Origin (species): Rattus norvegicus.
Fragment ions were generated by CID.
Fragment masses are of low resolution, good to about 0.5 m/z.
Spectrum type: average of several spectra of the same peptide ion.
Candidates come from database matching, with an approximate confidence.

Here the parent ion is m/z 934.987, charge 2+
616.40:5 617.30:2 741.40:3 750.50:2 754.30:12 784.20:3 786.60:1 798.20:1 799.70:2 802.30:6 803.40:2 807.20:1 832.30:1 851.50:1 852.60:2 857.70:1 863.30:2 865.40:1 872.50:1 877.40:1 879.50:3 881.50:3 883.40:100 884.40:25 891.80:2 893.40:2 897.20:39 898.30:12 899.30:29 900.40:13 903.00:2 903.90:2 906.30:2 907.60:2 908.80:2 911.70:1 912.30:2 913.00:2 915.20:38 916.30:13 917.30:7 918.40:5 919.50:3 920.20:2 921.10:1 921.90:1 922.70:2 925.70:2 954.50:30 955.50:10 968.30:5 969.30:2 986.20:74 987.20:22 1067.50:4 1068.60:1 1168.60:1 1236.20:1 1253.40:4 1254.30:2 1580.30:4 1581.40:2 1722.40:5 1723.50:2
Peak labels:
* 616.40 = y6
* 883.40 = y9 +PAV
* 954.50 = y10 +A
* 1067.50 = y11 +L
* 750.50 = y15^2
* 802.30 = b7
* 915.20 = b8 +L
* 986.20 = b9 +A
* 1253.40 = b12 +PAV
* 784.20 = b7-H2O
* 897.20 = b8-H2O
* 968.30 = b9-H2O
* 617.30 = y6 isotope
* 803.40 = b7 isotope
* 884.40 = y9 isotope
* 898.30 = b8-H2O isotope
* 916.30 = b8 isotope
* 955.50 = y10 isotope
* 969.30 = b9-H2O isotope
* 987.20 = b9 isotope
* 1068.60 = y11 isotope
* 1254.30 = b12 isotope
Call: C[+39.9949]IITDDTLAPAVDIVAAK
Estimated probability: 99%
PTMs: cyclised carbamidomethylation on C1; Calculated monoisotopic mass: 1867.9601 Da; Share of listed intensity explained: 74%; Cleavages seen: 5 of 17; Protein's organism: Rattus norvegicus; Order not fixed by the main ion series: C1-I3, T4-T7, P10-V12, D13-K18